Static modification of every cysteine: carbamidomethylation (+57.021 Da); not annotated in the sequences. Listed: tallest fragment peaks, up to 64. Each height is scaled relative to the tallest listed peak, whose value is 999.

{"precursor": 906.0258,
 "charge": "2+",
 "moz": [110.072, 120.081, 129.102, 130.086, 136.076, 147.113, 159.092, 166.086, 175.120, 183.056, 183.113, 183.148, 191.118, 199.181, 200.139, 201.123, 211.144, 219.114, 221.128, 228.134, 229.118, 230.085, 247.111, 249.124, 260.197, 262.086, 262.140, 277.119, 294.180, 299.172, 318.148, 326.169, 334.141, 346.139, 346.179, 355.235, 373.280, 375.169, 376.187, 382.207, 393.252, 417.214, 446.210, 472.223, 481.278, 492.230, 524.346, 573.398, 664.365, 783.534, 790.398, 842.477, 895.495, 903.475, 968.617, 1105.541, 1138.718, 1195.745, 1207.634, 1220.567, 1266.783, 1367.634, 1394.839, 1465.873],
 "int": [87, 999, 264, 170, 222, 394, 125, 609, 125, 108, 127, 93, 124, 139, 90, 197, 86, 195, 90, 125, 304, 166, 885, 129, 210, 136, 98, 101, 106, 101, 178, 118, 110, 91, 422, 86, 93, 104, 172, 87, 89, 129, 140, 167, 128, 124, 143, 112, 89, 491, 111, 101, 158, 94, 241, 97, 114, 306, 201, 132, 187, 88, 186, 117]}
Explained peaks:
147.113,y1
260.197,y2
373.280,y3
573.398,y5
783.534,y7
968.617,y9
1138.718,y11
1195.745,y12
1266.783,y13
1394.839,y15
1465.873,y16
247.111,b2
346.179,b3
417.214,b4
129.102,y1-H2O
130.086,y1-NH3
183.113,b2-CH4SO
481.278,b6-CH4SO
219.114,a2
228.134,internal VAG
299.172,internal IGQ
318.148,internal M[Oxidation]VA
375.169,internal M[Oxidation]VAG
524.346,internal PLSLL
Candidate: VM[Oxidation]VAGAAGGIGQPLSLLLK
Chance of being right: 99%
Close rivals: none
Chemical formula: C81H143N21O23S; Monoisotopic mass: 1810.0386 Da; Bonds covered: 12 of 18; Measured neutral mass: 1810.037 Da; Residues whose order the peaks leave open: V1-M2, G5-A6, G9-I10, G11-Q12, P13-L14, S15-L16

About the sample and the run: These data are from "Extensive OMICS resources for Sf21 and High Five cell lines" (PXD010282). The study covers Spodoptera frugiperda and Trichoplusia ni. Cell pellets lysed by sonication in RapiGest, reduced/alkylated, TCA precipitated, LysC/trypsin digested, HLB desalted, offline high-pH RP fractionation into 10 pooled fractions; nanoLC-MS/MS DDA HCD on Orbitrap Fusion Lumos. For digestion, trypsin was used. Note that fragments of known charge are reported as if singly charged.